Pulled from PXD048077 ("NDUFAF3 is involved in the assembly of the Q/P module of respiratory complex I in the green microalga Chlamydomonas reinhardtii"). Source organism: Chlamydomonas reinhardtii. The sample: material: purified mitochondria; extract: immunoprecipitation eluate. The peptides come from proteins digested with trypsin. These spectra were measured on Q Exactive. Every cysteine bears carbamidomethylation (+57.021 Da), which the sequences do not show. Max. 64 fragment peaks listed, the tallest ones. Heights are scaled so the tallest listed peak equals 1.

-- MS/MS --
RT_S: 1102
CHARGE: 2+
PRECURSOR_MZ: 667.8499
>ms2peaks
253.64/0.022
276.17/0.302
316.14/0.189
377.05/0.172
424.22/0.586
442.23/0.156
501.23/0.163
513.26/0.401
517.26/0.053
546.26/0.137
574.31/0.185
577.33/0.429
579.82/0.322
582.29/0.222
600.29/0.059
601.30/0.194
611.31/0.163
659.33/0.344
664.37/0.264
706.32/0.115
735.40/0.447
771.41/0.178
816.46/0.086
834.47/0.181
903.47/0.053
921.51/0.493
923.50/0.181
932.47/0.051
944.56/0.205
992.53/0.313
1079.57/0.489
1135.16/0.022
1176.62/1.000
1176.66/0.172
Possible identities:
1. ASPSASVASSTLTR | 99%
PTMs: none
Formula: C54H95N17O22
Monoisotopic mass: 1333.6838 Da
Error: +1.1 ppm
Explained intensity: 69%
Bonds covered: 9 of 13
Precursor neutral mass: 1333.685 Da
Order taken from the database: A1-S2, S10-L12, T13-R14
Peak assignments:
- y2, 276.17
- internal-PSASV, 442.23
- b6, 501.23
- internal-PSASVA, 513.26
- y5, 577.33
- y12-H2O^2, 579.82
- b7-H2O, 582.29
- b7, 600.29
- parent-NH3^2, 659.33
- y6, 664.37
- y7, 735.40
- y8-H2O, 816.46
- y8, 834.47
- y9-H2O, 903.47
- y9, 921.51
- y10, 992.53
- y11, 1079.57
- y12, 1176.62